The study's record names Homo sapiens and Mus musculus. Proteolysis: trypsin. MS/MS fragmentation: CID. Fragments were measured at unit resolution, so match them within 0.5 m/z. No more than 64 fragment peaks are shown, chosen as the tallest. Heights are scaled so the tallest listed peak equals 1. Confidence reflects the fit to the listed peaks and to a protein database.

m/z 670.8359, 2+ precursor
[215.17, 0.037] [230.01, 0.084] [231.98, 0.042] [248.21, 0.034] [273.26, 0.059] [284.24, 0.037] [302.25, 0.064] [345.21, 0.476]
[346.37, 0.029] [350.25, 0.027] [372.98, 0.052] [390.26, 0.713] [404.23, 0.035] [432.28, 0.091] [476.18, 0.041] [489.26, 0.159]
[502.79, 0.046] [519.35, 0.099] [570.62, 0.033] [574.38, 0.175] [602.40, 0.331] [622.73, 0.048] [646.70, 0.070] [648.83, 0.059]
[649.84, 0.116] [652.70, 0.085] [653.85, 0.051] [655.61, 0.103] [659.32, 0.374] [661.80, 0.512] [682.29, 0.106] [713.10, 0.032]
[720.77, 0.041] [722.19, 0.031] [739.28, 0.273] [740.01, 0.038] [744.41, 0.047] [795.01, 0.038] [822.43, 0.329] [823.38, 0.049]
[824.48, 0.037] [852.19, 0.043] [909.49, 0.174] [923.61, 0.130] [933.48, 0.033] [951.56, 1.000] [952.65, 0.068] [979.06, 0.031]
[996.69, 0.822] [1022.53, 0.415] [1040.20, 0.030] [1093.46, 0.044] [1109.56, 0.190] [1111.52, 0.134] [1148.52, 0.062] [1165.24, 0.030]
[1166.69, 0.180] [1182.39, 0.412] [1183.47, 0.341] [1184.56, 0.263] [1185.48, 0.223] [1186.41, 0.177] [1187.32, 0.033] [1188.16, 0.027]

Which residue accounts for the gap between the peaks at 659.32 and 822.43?
They sit 163.11 apart, and that matches tyrosine (Y) (residue mass 163.06).

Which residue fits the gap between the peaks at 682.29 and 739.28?
The separation is 56.99, consistent with glycine (G) at residue mass 57.02.

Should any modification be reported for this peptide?
Yes, as follows: a TMT 6/10/11-plex tag on the N-terminus.

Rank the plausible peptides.
[TMT6plex]-DSGLGYEASGR
Estimated confidence: 0.99

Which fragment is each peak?
  390.26 y4
  519.35 y5 +E
  682.29 y6 +Y
  739.28 y7 +G
  909.49 y9 +GL
  996.69 y10 +S
  345.21 b1 +[TMT6plex]-D
  432.28 b2 +S
  489.26 b3 +G
  602.40 b4 +L
  659.32 b5 +G
  822.43 b6 +Y
  951.56 b7 +E
  1022.53 b8 +A
  1109.56 b9 +S
  1166.69 b10 +G
  215.17 y2-NH3
  302.25 y3-NH3
  933.48 b7-H2O
  1148.52 b10-H2O
  404.23 a2
  574.38 a4
  661.80 p-H2O 2+
  823.38 b6 13C
  952.65 b7 13C

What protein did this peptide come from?
LIM domain-containing protein 1 (Limd1, Q9QXD8, Mus musculus), residues 307 to 317.

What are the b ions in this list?
b1, b2, b3, b4, b5, b6, b7, b8, b9 and b10.